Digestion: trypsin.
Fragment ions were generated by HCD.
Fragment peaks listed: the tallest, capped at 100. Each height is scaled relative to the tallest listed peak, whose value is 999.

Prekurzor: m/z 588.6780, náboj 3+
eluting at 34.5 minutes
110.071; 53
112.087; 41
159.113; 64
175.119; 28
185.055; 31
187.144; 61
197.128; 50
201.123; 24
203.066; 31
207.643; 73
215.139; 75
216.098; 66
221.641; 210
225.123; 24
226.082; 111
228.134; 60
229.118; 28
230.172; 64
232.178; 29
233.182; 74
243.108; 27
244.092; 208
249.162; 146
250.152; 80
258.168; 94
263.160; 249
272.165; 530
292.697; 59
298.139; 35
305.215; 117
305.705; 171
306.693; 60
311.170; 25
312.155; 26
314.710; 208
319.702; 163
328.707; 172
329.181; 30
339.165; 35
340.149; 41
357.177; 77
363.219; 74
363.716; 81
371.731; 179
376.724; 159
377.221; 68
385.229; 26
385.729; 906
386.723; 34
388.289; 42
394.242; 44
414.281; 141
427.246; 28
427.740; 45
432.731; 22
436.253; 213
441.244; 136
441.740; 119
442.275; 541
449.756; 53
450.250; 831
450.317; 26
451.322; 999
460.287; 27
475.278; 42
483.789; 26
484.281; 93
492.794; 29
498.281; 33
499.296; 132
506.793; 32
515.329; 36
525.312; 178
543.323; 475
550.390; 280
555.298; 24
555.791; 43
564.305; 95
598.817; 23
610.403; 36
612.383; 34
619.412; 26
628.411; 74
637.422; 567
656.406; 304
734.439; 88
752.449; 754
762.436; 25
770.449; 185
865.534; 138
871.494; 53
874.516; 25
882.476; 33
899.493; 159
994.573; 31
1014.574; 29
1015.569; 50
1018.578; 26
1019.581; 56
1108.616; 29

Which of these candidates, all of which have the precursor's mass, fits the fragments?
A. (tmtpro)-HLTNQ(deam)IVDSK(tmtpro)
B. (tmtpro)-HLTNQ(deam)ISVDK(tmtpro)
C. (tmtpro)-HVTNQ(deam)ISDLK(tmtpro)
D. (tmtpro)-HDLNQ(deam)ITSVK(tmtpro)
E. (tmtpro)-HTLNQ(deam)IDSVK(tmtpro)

E ((tmtpro)-HTLNQ(deam)IDSVK(tmtpro)). The counts of b and y ions that match are 15 for A, 15 for B, 3 for C, 6 for D and 19 for E.

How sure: 99%
Peak assignments: 110.071 = H immonium, 185.055 = DS-18 internal, 187.144 = TL-28 internal, 197.128 = TL-18 internal, 201.123 = ID-28 internal, 203.066 = DS internal, 215.139 = TL internal, 216.098 = NQ(deam)-28 internal, 221.641 = b1(2+), 228.134 = LN internal, 229.118 = ID internal, 244.092 = NQ(deam) internal, 263.160 = b2-18(2+), 272.165 = b2(2+), 305.215 = tag ion, 311.170 = TLN-18 internal, 319.702 = b3-18(2+), 328.707 = b3(2+), 329.181 = TLN internal, 357.177 = LNQ(deam) internal, 385.729 = b4(2+), 414.281 = a1, 441.244 = b5-18(2+), 441.740 = b5-17(2+), 442.275 = b1, 450.250 = b5(2+), 451.322 = y1, 498.281 = b6-17(2+), 506.793 = b6(2+), 515.329 = a2, 525.312 = b2-18, 543.323 = b2, 550.390 = y2, 555.298 = b7-18(2+), 555.791 = b7-17(2+), 564.305 = b7(2+), 598.817 = b8-18(2+), 619.412 = y3-18, 628.411 = a3, 637.422 = y3, 656.406 = b3, 734.439 = y4-18, 752.449 = y4, 770.449 = b4, 865.534 = y5, 871.494 = a5, 899.493 = b5, 994.573 = y6, 1108.616 = y7